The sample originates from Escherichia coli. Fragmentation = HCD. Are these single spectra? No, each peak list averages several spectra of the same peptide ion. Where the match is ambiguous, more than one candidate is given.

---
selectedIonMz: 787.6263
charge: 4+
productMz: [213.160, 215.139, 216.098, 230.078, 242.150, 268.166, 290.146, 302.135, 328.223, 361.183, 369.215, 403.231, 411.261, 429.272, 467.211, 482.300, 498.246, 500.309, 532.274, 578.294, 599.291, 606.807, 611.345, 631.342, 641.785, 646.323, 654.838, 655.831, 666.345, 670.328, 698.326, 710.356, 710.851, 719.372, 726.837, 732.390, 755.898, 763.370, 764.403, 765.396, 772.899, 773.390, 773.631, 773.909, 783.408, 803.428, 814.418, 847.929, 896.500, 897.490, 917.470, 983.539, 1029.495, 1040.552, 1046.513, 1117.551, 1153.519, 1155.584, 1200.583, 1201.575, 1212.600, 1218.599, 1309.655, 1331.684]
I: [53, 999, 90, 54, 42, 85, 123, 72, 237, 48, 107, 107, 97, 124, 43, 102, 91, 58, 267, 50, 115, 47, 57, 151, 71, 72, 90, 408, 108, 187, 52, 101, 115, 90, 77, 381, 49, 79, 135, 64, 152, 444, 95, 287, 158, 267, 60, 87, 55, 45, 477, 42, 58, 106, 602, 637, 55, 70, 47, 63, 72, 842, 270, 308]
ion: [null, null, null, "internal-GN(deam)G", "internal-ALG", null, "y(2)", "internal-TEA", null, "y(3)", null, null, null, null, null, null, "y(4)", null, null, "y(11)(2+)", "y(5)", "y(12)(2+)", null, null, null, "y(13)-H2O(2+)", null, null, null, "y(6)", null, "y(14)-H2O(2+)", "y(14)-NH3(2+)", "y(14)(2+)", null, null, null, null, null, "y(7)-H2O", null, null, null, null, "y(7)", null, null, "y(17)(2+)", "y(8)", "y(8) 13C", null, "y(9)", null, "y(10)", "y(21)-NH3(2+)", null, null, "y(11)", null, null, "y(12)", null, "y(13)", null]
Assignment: FTANSMNC(cam)LTEALGLSQPGN(deam)GSLLATHADR
Confidence: strong
Chemical formula: C131H211N39O47S2
Bond coverage: 14 of 29
Source protein: Dihydroxy-acid dehydratase (ilvD, P05791)
Order not fixed by the main ion series: F1-L13, G14-S16, D29-R30